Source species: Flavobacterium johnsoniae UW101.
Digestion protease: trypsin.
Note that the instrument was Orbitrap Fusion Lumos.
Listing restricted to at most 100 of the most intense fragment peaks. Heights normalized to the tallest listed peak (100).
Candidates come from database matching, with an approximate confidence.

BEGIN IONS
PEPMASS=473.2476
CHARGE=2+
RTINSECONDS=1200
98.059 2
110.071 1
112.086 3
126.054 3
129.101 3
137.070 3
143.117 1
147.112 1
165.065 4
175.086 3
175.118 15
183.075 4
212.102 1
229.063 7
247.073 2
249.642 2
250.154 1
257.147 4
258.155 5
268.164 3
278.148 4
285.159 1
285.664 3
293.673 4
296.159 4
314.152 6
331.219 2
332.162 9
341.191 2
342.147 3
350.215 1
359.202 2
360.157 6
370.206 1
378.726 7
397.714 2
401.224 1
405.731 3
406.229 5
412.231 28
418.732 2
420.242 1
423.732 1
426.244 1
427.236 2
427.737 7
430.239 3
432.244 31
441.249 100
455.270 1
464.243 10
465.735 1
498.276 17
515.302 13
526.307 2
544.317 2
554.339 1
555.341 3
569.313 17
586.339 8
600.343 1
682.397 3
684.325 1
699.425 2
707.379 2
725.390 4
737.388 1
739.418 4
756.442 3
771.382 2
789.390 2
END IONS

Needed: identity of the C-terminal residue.
R = arginine.

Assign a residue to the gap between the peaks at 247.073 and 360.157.
A residue mass of 113.084, that of leucine or isoleucine (L/I), matches the observed gap of 113.084.

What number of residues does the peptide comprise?
The peptide is 8 residues long.

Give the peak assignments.
- 441.249: precursor-64(2+)
- 412.231: internal APSR
- 498.276: y4-17
- 569.313: y5-17
- 175.118: y1
- 515.302: y4
- 464.243: precursor-18(2+)
- 332.162: a3
- 586.339: y5
- 229.063: b2-18
- 378.726: y7(2+)
- 360.157: b3
- 258.155: y4(2+)
- 296.159: b3-64
- 293.673: y5(2+)
- 739.418: y7-17
- 183.075: b2-64
- 756.442: y7
- 682.397: y6-17
- 342.147: b3-18
- 112.086: imm R-17
- 707.379: b7-64
- 341.191: internal PSR
- 331.219: y2
- 249.642: y4-17(2+)
- 771.382: b7
- 699.425: y6
- 247.073: b2
- 401.224: y3-17
- 285.159: y5-17(2+)
- 350.215: y6(2+)

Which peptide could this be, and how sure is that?
(+42.01)-M(+15.99)GIAPSRR, probability 90%

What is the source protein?
Small ribosomal subunit protein uS4 (rpsD, A5FN16), residues 102 to 109.

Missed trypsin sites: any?
Missed sites: 1, after R7.